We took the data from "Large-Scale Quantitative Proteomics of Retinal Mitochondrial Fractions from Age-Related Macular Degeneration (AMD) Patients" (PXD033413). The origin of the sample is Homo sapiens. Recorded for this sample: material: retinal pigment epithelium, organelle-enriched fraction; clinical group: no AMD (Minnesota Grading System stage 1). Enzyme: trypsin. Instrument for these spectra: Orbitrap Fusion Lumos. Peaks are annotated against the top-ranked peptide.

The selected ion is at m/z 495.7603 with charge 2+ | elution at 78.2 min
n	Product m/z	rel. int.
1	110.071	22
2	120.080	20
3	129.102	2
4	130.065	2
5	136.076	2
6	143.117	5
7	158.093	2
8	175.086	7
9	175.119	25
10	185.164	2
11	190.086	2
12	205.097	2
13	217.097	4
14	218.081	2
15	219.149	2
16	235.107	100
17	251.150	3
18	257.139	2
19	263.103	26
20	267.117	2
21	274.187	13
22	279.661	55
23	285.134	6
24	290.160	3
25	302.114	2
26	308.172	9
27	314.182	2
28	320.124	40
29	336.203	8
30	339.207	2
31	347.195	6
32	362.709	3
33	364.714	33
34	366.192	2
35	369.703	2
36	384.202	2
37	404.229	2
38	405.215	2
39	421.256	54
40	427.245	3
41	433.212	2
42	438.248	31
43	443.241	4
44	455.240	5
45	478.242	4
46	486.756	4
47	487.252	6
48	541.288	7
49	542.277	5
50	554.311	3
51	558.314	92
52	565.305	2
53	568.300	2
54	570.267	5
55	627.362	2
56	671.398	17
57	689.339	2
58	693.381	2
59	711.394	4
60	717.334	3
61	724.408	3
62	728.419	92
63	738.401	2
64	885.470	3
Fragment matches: 110.071 -> imm. H, 120.080 -> imm. F, 158.093 -> y1-NH3, 175.119 -> y1, 205.097 -> internal FG, 235.107 -> a2, 251.150 -> internal LH, 257.139 -> internal HF-CO, 263.103 -> b2, 274.187 -> y2, 279.661 -> y4 2+, 285.134 -> internal HF, 302.114 -> b3-H2O, 308.172 -> internal GLH, 320.124 -> b3, 336.203 -> y5 2+, 364.714 -> y6 2+, 384.202 -> internal HFV, 404.229 -> y3-NH3, 405.215 -> a4, 421.256 -> y3, 433.212 -> b4, 438.248 -> y7 2+, 455.240 -> internal FGLH, 486.756 -> parent-H2O 2+, 487.252 -> parent-NH3 2+, 541.288 -> y4-NH3, 558.314 -> y4, 570.267 -> b5, 671.398 -> y5, 689.339 -> a6, 711.394 -> y6-NH3, 717.334 -> b6, 728.419 -> y6
Match: DFGLHFVR - 0.99
Calculated monoisotopic mass: 989.5083 Da
Error: -2.3 ppm
Intensity explained: 89%
Cleavages seen: 7 of 7
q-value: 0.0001
Protein match: Inositol polyphosphate 5-phosphatase K (INPP5K, Q9BT40)
Position in protein: 199-206
Protein's organism: Homo sapiens
Precursor neutral mass: 989.506 Da
Order not fixed by the main ion series: none